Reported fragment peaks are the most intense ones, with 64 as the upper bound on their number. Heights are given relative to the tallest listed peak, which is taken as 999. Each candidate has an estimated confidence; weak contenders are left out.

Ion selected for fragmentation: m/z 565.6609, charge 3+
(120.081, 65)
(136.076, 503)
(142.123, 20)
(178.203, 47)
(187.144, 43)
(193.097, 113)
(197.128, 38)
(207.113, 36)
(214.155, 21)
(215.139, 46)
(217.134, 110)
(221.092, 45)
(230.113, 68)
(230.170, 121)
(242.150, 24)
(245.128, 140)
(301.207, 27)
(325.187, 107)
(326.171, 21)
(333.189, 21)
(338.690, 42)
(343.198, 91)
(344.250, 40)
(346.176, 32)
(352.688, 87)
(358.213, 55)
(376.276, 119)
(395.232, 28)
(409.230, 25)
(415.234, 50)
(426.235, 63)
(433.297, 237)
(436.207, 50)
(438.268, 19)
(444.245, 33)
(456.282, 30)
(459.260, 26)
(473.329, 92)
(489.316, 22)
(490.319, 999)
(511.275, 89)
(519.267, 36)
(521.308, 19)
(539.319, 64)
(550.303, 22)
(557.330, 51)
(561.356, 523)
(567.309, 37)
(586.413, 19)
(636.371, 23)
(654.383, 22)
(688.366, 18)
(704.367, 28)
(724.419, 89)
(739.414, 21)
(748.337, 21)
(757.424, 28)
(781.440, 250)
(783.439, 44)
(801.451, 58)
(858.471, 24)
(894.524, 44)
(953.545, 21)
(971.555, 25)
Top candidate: ITQLTPFIGYAGGK[+229.1629]
Estimated confidence: firm
Not ruled out: none in contention
Modified residues: a TMT 6/10/11-plex tag on K14; Elemental formula: C77[13C]4H128N17[15N]O21; Mass error: +0.2 ppm; Explained intensity: 82%; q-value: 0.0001; Organism: Mus musculus; Observed mass: 1693.961 Da; Residues whose order the peaks leave open: I1-T2
Fragment annotation:
376.276: y1
433.297: y2
490.319: y3
561.356: y4
724.419: y5
781.440: y6
894.524: y7
215.139: b2
343.198: b3
456.282: b4
557.330: b5
654.383: b6
801.451: b7
971.555: b9
197.128: b2-H2O
325.187: b3-H2O
326.171: b3-NH3
438.268: b4-H2O
539.319: b5-H2O
636.371: b6-H2O
783.439: b7-H2O
953.545: b9-H2O
187.144: a2
193.097: internal GY-CO
214.155: internal QL-CO
217.134: internal PF-CO
221.092: internal GY
230.113: internal TQ
242.150: internal QL
245.128: internal PF
346.176: internal TPF
358.213: internal PFI
415.234: internal PFIG
444.245: internal TQLT
459.260: internal LTPF
120.081: imm. F
136.076: imm. Y
230.170: intact tag

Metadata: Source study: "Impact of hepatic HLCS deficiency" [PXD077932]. The sample comes from Mus musculus. Sample details: run type: fraction series; material: liver; genotype: Hlcs floxed; time: 24 h fasted; tmt mix: eGFP-injected control and iCre-injected Hlcs liver knockout; fraction: 10. Proteolytic enzyme: trypsin. The measurements used Orbitrap Fusion Lumos as the mass spectrometer and HCD for fragmentation.